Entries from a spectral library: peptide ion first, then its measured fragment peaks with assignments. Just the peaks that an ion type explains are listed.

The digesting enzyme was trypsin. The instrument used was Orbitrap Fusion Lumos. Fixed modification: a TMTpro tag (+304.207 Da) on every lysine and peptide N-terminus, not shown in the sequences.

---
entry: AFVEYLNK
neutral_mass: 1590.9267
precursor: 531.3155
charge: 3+
m_z: [751.430, 565.362, 136.075, 523.319, 622.388, 451.320, 376.251, 914.494, 678.447, 305.214, 548.336, 723.436, 886.499, 594.393, 495.325, 841.505, 348.257, 661.420, 229.118, 228.133, 896.479]
rel: [100, 66, 56, 50, 43, 26, 21, 21, 16, 12, 11, 9, 7, 6, 4, 4, 3, 3, 2, 2, 1]
ion: ["b4", "y2", "Y immonium", "b2", "b3", "y1", "b1", "b5", "y3", "whole tag", "y2-NH3", "a4", "a5", "a3", "a2", "y4", "a1", "y3-NH3", "internal VE", "internal LN", "b5-H2O"]
P(correct): 99%